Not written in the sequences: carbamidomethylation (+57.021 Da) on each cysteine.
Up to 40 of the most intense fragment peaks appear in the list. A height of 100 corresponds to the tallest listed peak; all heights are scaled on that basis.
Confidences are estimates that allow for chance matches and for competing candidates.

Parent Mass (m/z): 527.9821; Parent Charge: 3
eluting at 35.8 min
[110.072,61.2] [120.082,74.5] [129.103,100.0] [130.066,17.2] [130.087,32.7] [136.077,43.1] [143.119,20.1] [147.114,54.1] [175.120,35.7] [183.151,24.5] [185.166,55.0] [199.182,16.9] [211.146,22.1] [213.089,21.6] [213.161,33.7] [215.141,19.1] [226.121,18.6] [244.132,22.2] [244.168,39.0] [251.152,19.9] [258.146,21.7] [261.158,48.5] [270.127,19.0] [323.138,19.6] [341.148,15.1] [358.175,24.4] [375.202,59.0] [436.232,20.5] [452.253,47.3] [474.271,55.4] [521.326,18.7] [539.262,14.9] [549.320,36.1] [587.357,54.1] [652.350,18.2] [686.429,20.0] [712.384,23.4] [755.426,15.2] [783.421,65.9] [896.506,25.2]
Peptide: GLQHLYALVLVNNK - very strong
Chemical formula: C73H120N20O19
Precursor mass error: +13.0 ppm
Cleavages seen: 10 of 13
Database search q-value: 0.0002
Measured neutral mass: 1580.924 Da
Order taken from the database: G1-H4
Ion assignments:
* 110.072 = immonium H
* 129.103 = y1-H2O+
* 130.087 = y1-NH3+
* 136.077 = immonium Y
* 143.119 = a2+
* 147.114 = y1+
* 185.166 = internal LV-CO
* 213.161 = internal LV
* 244.132 = y2-NH3+
* 251.152 = internal HL
* 261.158 = y2+
* 358.175 = y3-NH3+
* 375.202 = y3+
* 436.232 = b4+
* 474.271 = y4+
* 521.326 = a5+
* 549.320 = b5+
* 587.357 = y5+
* 686.429 = y6+
* 712.384 = b6+
* 755.426 = a7+
* 783.421 = b7+
* 896.506 = b8+

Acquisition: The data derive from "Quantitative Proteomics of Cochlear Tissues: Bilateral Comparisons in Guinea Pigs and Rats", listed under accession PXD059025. Organisms in this study: Rattus norvegicus and Cavia porcellus. Proteolytic enzyme: trypsin. MS/MS on Q Exactive, fragmentation by HCD.